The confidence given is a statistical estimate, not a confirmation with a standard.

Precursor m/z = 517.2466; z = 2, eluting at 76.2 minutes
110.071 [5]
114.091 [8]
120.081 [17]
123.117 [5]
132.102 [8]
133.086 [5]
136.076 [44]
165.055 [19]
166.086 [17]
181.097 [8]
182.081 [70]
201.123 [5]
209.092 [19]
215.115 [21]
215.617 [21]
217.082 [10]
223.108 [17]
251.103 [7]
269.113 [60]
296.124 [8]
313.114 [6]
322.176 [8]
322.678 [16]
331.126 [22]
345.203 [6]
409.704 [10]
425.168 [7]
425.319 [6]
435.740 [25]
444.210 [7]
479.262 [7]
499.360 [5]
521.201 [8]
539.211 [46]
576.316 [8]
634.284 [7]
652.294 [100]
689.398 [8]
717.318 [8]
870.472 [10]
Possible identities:
1) (pyro)-QPSENLISY [very strong, 99%]
PTMs: cyclisation to pyroglutamate on the N-terminus
Chemical formula: C46H68N10O17
Calculated monoisotopic mass: 1032.4764 Da
Error: +2.2 ppm
Stretches of unproven order: Q1-P2
Ion assignments:
110.071 [5] "n/a"
114.091 [8] "n/a"
120.081 [17] "n/a"
123.117 [5] "n/a"
132.102 [8] "n/a"
133.086 [5] "n/a"
136.076 [44] "imm. Y"
165.055 [19] "n/a"
166.086 [17] "n/a"
181.097 [8] "a2"
182.081 [70] "y1"
201.123 [5] "internal IS"
209.092 [19] "b2"
215.115 [21] "n/a"
215.617 [21] "n/a"
217.082 [10] "internal SE"
223.108 [17] "n/a"
251.103 [7] "y2-H2O"
269.113 [60] "y2"
296.124 [8] "b3"
313.114 [6] "internal SEN-H2O"
322.176 [8] "n/a"
322.678 [16] "n/a"
331.126 [22] "internal SEN"
345.203 [6] "n/a"
409.704 [10] "n/a"
425.168 [7] "b4"
425.319 [6] "n/a"
435.740 [25] "n/a"
444.210 [7] "internal SENL"
479.262 [7] "n/a"
499.360 [5] "n/a"
521.201 [8] "b5-H2O"
539.211 [46] "b5"
576.316 [8] "n/a"
634.284 [7] "b6-H2O"
652.294 [100] "b6"
689.398 [8] "n/a"
717.318 [8] "n/a"
870.472 [10] "n/a"

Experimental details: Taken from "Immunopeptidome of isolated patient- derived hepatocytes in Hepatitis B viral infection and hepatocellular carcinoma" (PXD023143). The material is from Homo sapiens. Recorded for this sample: extract: HLA-I bound peptides (immunoprecipitation). No digest: the peptides were measured without adding a protease. These are HCD spectra acquired on Orbitrap Fusion Lumos.